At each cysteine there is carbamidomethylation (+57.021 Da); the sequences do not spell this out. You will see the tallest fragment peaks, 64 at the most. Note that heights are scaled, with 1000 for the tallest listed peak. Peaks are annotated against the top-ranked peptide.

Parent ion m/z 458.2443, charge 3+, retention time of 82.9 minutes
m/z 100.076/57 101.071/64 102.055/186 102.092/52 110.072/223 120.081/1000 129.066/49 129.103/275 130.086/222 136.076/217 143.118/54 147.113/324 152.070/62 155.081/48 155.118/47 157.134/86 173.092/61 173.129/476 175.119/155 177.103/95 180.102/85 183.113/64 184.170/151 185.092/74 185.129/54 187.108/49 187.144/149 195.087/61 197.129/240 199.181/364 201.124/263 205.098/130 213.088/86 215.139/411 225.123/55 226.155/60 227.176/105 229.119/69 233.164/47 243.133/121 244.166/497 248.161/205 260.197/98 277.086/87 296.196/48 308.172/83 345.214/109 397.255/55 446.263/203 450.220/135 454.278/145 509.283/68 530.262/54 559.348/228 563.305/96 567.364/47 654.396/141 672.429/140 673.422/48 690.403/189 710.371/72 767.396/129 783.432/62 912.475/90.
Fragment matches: [(147.113, "y1"), (260.197, "y2"), (397.255, "y3"), (454.278, "y4"), (567.364, "y5"), (654.396, "y6"), (783.432, "y7"), (912.475, "y8"), (530.262, "y9++"), (201.124, "b2"), (129.103, "y1-H2O"), (130.086, "y1-NH3"), (183.113, "b2-H2O"), (296.196, "b3-H2O"), (173.129, "a2"), (308.172, "int IGH"), (102.055, "Imm-E"), (110.072, "Imm-H")]
Shortlist:
#1 ISLM[+15.9949]EESIGHLK (prob. 0.99)
Formula: C59H101N15O20S
Precursor mass error: +3.1 ppm
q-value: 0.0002
From protein: Intermediate filament protein ifa-4 (ifa-4, P90900)
Position in protein: 194-205
Organism: Caenorhabditis elegans

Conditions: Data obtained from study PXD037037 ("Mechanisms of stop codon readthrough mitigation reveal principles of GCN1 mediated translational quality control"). The study's record names Caenorhabditis elegans and Homo sapiens. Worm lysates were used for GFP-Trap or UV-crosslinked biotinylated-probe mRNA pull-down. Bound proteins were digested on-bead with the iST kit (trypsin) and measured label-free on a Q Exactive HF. The proteins were cleaved with trypsin. Mass spectrometer: Q Exactive HF. Fragmentation method: HCD.